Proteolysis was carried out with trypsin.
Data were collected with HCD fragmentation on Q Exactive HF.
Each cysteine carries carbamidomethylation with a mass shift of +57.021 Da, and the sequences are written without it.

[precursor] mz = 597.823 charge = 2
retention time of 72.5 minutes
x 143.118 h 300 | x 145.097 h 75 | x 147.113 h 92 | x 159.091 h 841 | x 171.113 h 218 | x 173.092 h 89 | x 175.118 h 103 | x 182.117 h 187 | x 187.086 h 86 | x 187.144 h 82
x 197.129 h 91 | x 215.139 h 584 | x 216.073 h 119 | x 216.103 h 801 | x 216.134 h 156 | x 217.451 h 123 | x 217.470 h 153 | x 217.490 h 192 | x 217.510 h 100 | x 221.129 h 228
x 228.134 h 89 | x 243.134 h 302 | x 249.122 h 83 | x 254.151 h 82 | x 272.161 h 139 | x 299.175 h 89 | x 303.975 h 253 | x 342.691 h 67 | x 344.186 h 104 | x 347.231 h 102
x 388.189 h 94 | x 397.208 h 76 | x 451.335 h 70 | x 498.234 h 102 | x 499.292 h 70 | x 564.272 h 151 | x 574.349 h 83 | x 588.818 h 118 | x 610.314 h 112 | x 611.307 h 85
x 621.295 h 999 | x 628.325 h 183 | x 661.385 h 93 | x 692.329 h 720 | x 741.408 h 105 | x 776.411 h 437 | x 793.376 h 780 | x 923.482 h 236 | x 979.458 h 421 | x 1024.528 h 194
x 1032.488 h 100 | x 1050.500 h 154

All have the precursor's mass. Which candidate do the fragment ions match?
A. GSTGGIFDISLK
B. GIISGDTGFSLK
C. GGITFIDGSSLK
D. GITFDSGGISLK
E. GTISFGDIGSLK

The answer is D. Per candidate, the matched b and y ions number 2 for A, 4 for B, 3 for C, 10 for D and 4 for E.

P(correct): 99%
Matched peaks:
143.118  a2
147.113  y1
171.113  b2
228.134  internal-GGI
254.151  b3-H2O
272.161  b3
347.231  y3
574.349  y6
588.818  precursor-H2O++
621.295  b6
661.385  y7
776.411  y8
923.482  y9
1024.528  y10